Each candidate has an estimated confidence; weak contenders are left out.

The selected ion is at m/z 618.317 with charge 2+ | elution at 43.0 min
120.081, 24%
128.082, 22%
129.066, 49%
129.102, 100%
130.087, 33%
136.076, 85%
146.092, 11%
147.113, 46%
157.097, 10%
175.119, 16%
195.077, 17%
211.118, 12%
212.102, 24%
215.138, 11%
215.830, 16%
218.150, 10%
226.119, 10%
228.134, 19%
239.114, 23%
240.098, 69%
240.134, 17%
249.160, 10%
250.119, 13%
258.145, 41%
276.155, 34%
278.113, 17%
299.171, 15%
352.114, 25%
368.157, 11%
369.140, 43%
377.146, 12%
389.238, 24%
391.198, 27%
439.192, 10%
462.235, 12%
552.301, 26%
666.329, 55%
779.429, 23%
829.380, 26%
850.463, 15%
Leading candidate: QQEALNYLEK
Estimated probability: 99%
Alternative assignments: none
Mods: none; Molecular formula: C54H86N14O19; Calculated mass: 1234.6194 Da; Cleavages seen: 6 of 9; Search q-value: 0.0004; Observed mass: 1234.619 Da
Annotated peaks:
- y1-H2O, 129.102
- immonium Y, 136.076
- b2-NH3, 240.098
- y1, 147.113
- b3-NH3, 369.140
- y2-H2O, 258.145
- y2, 276.155
- y1-NH3, 130.087
- internal LNY, 391.198
- b7-H2O, 829.380
- y4, 552.301
- y3, 389.238
- b2-H2O, 239.114
- y6, 779.429
- internal LN, 228.134
- internal NY, 278.113
- y7, 850.463
- internal ALN, 299.171
- internal NY-CO, 250.119
- internal ALNY, 462.235
- b3-H2O, 368.157
- b4-H2O, 439.192

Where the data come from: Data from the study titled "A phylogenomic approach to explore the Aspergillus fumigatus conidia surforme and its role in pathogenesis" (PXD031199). Sample conditions: material: conidial surface peptides (trypsin shaving); medium: potato dextrose agar. Cleaved with trypsin. The instrument used was Q Exactive HF.